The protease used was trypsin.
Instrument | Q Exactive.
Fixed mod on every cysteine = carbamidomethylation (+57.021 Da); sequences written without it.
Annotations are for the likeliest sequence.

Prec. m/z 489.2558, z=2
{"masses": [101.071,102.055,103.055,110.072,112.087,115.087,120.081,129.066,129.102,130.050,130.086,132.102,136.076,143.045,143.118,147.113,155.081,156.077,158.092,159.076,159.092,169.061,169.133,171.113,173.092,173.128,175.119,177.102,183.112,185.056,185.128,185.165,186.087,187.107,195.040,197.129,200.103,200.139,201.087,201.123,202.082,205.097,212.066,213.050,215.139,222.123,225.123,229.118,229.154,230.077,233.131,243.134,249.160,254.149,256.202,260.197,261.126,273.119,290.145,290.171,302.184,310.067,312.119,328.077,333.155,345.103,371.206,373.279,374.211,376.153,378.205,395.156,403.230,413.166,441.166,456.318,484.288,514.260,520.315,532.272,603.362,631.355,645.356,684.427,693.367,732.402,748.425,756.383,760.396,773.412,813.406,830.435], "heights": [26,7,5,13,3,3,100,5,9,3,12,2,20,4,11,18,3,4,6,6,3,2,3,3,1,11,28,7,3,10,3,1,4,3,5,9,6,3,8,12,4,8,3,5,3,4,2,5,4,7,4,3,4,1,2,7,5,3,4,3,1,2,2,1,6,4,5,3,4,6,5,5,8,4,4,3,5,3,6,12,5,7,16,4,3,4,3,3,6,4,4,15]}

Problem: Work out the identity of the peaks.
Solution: y1+ at 175.12, y2+ at 290.15, y3+ at 403.23, y4+ at 532.27, y5+ at 645.36, y6+ at 773.41, y7+ at 830.44, b2+ at 205.10, b3+ at 333.16, y1-NH3+ at 158.09, y2-NH3+ at 273.12, y4-H2O+ at 514.26, y6-NH3+ at 756.38, y6-H2O++ at 378.21, y7-NH3+ at 813.41, a2+ at 177.10, imm Q at 101.07, imm E at 102.06, imm R-NH3 at 112.09, imm F at 120.08

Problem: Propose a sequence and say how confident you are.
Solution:
1) FGQLELDR [almost certain, 99%]

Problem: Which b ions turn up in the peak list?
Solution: b2 and b3.